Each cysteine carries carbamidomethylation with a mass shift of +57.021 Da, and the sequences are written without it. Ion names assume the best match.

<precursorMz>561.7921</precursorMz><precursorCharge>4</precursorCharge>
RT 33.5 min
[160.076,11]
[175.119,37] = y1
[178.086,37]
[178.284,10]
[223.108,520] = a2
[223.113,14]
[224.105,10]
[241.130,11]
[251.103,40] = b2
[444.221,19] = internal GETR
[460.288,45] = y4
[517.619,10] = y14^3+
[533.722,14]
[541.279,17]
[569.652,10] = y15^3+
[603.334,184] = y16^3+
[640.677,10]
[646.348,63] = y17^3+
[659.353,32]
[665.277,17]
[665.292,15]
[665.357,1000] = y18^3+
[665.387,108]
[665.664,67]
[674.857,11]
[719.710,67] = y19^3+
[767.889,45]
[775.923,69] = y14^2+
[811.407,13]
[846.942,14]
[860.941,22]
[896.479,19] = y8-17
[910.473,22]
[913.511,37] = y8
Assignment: SYGETRPGNNVRPQLDSVVR
Certainty: 90%
Other contenders: -
Formula: C94H154N32O32
Matched intensity: 81%
Bonds covered: 9 of 19
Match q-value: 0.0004
From protein: D-alanyl-D-alanine-carboxypeptidase/endopeptidase AmpH (ampH, P0AD71)
Neutral mass: 2243.139 Da

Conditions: The sample analysed here came from Escherichia coli. Sample conditions: run type: fraction series; strain: K12; material: affinity pull-down eluate from cell lysate; genotype: SPA-tagged nusG; treatment: anti-FLAG pull-down, bait NusG; extract: sulfo-SDA crosslinked tryptic peptides, peptide size exclusion fraction; fraction: SEC fraction 10. The proteins underwent trypsin digestion. Spectrometer: Orbitrap Fusion Lumos.